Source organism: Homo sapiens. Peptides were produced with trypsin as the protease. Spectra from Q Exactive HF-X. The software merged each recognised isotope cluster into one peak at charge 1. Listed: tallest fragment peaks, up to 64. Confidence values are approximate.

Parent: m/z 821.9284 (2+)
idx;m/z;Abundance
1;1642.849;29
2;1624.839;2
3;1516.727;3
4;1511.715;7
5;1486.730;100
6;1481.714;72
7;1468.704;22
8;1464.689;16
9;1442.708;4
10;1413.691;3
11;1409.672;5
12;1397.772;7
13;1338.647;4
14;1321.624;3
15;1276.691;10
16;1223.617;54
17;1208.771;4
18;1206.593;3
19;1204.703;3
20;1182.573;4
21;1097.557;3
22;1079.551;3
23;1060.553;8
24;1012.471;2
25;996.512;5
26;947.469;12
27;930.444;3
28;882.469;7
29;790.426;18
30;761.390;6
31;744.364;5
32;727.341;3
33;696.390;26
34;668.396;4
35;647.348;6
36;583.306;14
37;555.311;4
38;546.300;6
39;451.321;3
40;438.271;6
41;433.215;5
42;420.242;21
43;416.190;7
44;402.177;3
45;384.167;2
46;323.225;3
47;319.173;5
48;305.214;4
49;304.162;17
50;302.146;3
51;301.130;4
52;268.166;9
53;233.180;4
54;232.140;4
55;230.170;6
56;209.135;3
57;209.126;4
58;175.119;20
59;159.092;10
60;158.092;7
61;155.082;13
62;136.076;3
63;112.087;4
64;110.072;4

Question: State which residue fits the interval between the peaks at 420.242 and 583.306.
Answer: Here the gap is 163.064, a match for tyrosine (Y) with its residue mass of 163.063.

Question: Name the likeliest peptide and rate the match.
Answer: [TMTpro]-DYIWNTLNSGR - 99%

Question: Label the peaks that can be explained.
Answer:
1223.617	y(10)
1642.849	prec
696.390	b(3)
420.242	b(1)
175.119	y(1)
583.306	b(2)
947.469	y(8)
159.092	Imm-W
1060.553	y(9)
158.092	y(1)-NH3
882.469	b(4)
416.190	y(4)-NH3
647.348	y(6)
761.390	y(7)
546.300	y(5)
319.173	y(3)
996.512	b(5)
744.364	y(7)-NH3
433.215	y(4)
112.087	Imm-R-NH3
232.140	y(2)
668.396	a(3)
305.214	whole tag
555.311	a(2)
1206.593	y(10)-NH3
1079.551	b(6)-H2O
402.177	internal WNT
136.076	Imm-Y
302.146	y(3)-NH3
930.444	y(8)-NH3
1097.557	b(6)
384.167	internal WNT-H2O

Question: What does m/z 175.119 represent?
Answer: mz=175.119; ion=y(1); description=the last residue (R), charge 1+